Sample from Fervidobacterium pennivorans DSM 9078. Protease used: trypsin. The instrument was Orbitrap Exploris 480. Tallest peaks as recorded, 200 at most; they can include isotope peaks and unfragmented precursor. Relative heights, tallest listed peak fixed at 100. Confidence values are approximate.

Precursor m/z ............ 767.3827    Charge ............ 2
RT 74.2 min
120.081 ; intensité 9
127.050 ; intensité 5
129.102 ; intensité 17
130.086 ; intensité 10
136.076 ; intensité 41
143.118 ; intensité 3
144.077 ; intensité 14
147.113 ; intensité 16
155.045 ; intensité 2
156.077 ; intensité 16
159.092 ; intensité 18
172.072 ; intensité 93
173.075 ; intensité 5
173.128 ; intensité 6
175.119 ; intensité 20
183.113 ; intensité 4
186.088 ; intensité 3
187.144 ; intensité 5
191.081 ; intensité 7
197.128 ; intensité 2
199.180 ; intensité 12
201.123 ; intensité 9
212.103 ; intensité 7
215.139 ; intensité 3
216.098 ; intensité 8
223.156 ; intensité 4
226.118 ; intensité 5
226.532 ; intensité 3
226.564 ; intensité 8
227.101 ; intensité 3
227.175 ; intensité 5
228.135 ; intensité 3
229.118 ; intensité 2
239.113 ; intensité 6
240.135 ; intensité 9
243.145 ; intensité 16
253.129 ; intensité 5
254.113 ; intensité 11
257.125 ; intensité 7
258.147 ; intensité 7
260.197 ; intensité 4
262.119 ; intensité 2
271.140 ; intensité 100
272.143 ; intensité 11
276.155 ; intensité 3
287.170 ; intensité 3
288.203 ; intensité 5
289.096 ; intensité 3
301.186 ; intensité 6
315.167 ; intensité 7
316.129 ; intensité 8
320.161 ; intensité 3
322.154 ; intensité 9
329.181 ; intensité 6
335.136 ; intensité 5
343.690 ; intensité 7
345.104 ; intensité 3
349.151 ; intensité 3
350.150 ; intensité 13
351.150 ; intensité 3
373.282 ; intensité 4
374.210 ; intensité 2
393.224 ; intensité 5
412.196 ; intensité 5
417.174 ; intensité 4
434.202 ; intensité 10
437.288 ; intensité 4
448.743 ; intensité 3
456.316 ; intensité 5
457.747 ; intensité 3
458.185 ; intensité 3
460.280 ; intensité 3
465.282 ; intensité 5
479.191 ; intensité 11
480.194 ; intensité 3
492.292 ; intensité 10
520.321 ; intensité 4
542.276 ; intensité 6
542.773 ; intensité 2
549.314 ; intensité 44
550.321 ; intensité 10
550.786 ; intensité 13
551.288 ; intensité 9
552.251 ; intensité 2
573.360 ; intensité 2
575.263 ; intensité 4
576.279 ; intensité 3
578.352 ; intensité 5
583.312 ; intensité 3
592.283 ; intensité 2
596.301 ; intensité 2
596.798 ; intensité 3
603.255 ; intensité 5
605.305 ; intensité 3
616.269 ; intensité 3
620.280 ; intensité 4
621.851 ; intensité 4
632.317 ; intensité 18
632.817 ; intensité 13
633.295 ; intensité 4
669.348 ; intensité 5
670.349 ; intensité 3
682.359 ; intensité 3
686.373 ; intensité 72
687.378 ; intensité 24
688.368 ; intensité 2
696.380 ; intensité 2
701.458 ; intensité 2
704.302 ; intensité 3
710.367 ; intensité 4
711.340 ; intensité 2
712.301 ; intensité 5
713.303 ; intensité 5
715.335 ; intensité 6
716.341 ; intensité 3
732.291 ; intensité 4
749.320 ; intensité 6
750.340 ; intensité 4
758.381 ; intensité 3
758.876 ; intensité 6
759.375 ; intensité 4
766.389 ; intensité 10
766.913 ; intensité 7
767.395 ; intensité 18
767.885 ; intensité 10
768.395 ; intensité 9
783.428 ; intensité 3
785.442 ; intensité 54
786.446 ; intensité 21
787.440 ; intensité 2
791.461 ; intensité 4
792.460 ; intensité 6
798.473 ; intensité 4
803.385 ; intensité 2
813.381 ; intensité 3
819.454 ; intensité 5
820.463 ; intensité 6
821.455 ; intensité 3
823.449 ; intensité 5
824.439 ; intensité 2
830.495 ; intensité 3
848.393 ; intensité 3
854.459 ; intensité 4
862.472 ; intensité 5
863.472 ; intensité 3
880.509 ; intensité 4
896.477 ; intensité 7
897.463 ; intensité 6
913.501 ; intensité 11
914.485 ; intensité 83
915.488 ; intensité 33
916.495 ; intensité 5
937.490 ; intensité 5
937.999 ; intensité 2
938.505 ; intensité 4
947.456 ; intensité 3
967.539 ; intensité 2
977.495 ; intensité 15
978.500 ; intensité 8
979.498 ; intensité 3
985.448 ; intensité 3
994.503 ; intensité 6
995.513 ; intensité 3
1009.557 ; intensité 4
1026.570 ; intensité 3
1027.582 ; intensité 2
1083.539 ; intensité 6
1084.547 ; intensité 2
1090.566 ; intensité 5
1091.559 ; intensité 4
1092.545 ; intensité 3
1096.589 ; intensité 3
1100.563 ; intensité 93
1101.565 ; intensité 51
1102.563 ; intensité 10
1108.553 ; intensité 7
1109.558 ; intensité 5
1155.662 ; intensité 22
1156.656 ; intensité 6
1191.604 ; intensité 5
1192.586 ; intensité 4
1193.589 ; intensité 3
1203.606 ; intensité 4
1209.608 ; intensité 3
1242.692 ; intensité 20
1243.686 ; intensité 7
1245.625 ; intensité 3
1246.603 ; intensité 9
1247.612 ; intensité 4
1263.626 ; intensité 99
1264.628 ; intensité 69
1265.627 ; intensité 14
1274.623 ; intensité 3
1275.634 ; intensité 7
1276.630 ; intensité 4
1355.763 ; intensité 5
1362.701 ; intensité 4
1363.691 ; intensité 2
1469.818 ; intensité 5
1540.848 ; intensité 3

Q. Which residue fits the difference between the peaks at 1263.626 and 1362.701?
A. For a gap of 99.075, the match is valine (V), with residue mass 99.068.

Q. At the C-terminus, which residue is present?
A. Arginine, written R.

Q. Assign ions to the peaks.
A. b3+ at 271.140 | y10+ at 1263.626 | y9+ at 1100.563 | b2+ at 172.072 | y8+ at 914.485 | y6+ at 686.373 | y10+ isotope at 1264.628 | y7+ at 785.442 | y9+ isotope at 1101.565 | y5+ at 549.314 | imm. Y at 136.076 | y8+ isotope at 915.488 | y6+ isotope at 687.378 | y7+ isotope at 786.446 | y1+ at 175.119 | imm. W at 159.092 | y10++ at 632.317 | a3+ at 243.145 | y10+ 2nd isotope at 1265.627 | a2+ at 144.077 | int. YW at 350.150 | y9++ at 550.786 | y10++ isotope at 632.817 | b3-NH3+ at 254.113 | b3+ isotope at 272.143 | int. YWE at 479.191 | y5+ isotope at 550.321 | y9+ 2nd isotope at 1102.563 | b4+ at 434.202 | y4+ at 492.292 | y10-NH3+ at 1246.603 | imm. F at 120.081 | int. YW-CO at 322.154 | int. EV-CO at 201.123 | y9++ isotope at 551.288 | int. WE at 316.129 | y8-H2O+ at 896.477 | y6++ at 343.690 | b6+ at 749.320 | y8-NH3+ at 897.463 | y9-NH3+ at 1083.539 | y9-NH3++ at 542.276 | prec-NH3++ at 758.876 | y2+ at 288.203 | y6-NH3+ at 669.348 | b2+ isotope at 173.075 | b5-NH3+ at 603.255 | y8+ 2nd isotope at 916.495 | b3-H2O+ at 253.129 | y7++ at 393.224 | prec-NH3++ isotope at 759.375 | y10-NH3+ isotope at 1247.612 | b5+ at 620.280 | y11+ at 1362.701 | y12++ at 710.367 | b4-NH3+ at 417.174 | prec-H2O++ at 758.381 | y10-H2O+ at 1245.625 | y8-H2O++ at 448.743 | y8++ at 457.747 | b8+ at 985.448 | int. YWE isotope at 480.194 | b7+ at 848.393 | y6-NH3+ isotope at 670.349 | int. YW isotope at 351.150 | int. GVY at 320.161 | a5+ at 592.283 | y9-NH3+ isotope at 1084.547 | b2-NH3+ at 155.045 | int. EV at 229.118 | int. GGF at 262.119

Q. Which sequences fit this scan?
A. NGVYWEVHGGFLR
Chance of being right: 0.99
Could also be: none

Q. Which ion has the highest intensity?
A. m/z 271.140, ion b3+, the first 3 residues (NGV), charge 1+.

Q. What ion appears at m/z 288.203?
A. The annotation at m/z 288.203 is y2+, which stands for the last 2 residues (LR), charge 1+.

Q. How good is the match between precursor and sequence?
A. theoretical_mz=767.3835; error=-1.0 ppm.

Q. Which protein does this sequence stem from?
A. Beta sliding clamp (Ferpe_1608, H9UDS4), residues 157 to 169.